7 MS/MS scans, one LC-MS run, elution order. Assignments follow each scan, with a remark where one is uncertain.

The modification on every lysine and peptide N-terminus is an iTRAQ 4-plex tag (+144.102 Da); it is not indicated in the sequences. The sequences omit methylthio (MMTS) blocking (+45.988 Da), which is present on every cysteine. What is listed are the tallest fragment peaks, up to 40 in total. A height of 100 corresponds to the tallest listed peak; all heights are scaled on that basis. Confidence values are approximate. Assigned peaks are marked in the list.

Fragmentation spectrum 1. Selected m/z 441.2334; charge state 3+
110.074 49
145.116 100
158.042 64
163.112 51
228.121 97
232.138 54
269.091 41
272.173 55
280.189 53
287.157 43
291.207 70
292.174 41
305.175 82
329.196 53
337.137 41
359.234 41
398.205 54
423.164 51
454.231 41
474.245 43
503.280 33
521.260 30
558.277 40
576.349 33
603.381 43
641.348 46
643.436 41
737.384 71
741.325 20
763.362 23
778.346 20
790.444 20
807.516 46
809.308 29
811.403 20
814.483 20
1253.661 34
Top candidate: not identified

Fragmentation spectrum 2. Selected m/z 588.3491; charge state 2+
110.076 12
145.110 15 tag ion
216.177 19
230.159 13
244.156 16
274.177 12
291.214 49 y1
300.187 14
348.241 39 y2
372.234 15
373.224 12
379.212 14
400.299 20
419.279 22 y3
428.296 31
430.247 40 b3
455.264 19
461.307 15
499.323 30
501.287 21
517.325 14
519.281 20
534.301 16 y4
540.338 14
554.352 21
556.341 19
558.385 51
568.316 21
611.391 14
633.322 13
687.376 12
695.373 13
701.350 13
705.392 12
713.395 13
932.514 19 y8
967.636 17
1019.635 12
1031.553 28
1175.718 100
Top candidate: VGELVDAGK, probability 85%
Formula: C46[13C]6H90N12[15N]2O16; Bonds covered: 6 of 8; Protein match: MotA/TolQ/ExbB proton channel family protein (DN052_05815, A0A2W1KKZ7); Location: 50-58; Protein's organism: Acidithiobacillus ferrooxidans

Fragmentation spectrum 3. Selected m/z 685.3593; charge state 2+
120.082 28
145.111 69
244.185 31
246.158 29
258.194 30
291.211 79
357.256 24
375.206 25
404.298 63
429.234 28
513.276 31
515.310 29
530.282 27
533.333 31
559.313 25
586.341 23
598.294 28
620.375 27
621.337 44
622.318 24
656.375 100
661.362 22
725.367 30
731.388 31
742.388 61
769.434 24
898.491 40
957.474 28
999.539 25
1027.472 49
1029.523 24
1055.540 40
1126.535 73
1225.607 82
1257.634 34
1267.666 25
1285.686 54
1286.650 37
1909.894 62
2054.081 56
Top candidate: unidentified

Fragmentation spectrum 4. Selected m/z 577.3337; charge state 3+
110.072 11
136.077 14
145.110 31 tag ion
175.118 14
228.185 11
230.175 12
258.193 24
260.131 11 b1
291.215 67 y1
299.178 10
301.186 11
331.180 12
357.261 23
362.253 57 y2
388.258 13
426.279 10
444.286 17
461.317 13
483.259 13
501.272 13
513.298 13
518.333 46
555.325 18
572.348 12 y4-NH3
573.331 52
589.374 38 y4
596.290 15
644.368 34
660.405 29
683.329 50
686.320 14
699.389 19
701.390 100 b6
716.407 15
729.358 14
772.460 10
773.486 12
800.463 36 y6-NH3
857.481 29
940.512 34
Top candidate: DGVTALLVLDNLAK, probability 35%; QM(+15.99)VARGIIGEAVLGR, probability 10%

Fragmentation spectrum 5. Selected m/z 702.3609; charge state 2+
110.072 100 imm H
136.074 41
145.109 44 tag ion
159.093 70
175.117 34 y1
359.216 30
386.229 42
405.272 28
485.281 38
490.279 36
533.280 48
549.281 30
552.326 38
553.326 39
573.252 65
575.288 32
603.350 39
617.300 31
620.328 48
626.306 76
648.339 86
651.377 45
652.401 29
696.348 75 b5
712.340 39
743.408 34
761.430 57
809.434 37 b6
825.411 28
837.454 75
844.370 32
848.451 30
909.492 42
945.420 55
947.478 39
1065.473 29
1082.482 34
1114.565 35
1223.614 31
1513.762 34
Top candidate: FGEFALPDAHR, probability 45%

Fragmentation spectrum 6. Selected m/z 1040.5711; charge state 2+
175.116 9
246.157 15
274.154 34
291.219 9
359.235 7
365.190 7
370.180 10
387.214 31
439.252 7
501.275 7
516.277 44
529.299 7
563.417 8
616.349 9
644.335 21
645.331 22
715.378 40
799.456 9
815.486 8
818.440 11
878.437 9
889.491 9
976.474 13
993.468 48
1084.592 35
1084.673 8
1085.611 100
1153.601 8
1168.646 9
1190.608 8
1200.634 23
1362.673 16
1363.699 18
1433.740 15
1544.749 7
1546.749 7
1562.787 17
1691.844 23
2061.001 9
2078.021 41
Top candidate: no reliable match

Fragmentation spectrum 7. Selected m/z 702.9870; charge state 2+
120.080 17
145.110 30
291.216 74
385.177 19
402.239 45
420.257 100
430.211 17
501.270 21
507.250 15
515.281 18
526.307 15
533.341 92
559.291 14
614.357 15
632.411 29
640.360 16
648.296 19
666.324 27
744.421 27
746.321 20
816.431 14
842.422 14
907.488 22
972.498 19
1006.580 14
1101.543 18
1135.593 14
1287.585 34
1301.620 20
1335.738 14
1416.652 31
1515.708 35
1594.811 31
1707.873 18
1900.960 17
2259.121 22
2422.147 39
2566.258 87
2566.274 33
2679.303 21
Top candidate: no confident match

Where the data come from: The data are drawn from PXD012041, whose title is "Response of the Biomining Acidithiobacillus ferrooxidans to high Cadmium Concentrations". Species of origin: Acidithiobacillus ferrooxidans ATCC 53993. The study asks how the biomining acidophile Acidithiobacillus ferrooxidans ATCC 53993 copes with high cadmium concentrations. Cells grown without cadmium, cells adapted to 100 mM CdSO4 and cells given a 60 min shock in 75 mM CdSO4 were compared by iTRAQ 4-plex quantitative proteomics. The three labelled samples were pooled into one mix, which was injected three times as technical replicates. Sample conditions: strain: ATCC 53993; material: cells; itraq mix: control (114), adapted to 100 mM CdSO4 (115), 60 min shock in 75 mM CdSO4 (116). Digestion of the proteins employed trypsin. MS/MS acquired on TripleTOF 5600.